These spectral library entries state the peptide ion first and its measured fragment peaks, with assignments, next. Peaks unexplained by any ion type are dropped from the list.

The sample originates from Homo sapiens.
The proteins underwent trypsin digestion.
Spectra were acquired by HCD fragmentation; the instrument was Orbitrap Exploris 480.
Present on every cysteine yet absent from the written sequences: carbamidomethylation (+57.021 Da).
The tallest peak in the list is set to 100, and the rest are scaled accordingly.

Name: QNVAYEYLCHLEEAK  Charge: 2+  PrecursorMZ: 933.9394
-----
218.150 (38) (y2)
225.099 (31) (b2-H2O)
226.082 (30) (b2-NH3)
243.109 (99) (b2)
293.113 (13) (internal-YE)
324.167 (29) (b3-H2O)
325.150 (76) (b3-NH3)
329.182 (14) (y3-H2O)
342.177 (63) (b3)
347.190 (19) (y3)
395.205 (23) (b4-H2O)
396.188 (71) (b4-NH3)
413.216 (28) (b4)
476.236 (23) (y4)
559.252 (26) (b5-NH3)
589.324 (22) (y5)
688.297 (19) (b6-NH3)
726.379 (37) (y6)
727.831 (11) (y11++)
728.336 (12) (y11++ isotope)
763.356 (15) (y12++)
816.369 (18) (b13-H2O++)
886.410 (55) (y7)
924.938 (56) (precursor-H2O++)
925.433 (100) (precursor-NH3++)
999.489 (47) (y8)
1162.557 (74) (y9)
1273.595 (15) (y10-H2O)
1291.600 (77) (y10)
1454.664 (87) (y11)
1525.699 (92) (y12)
1624.777 (28) (y13)
-----
Posterior probability: 99%

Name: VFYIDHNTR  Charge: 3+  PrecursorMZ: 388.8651
-----
136.076 (100) (immonium Y)
158.093 (5) (y1-NH3)
175.119 (38) (y1)
219.150 (57) (a2)
247.146 (12) (b2)
264.138 (21) (y4++)
276.165 (9) (y2)
321.651 (19) (y5++)
369.191 (6) (y6-H2O++)
378.193 (27) (y6++)
459.726 (37) (y7++)
527.270 (67) (y4)
642.296 (97) (y5)
755.380 (52) (y6)
918.440 (6) (y7)
-----
Posterior probability: 99%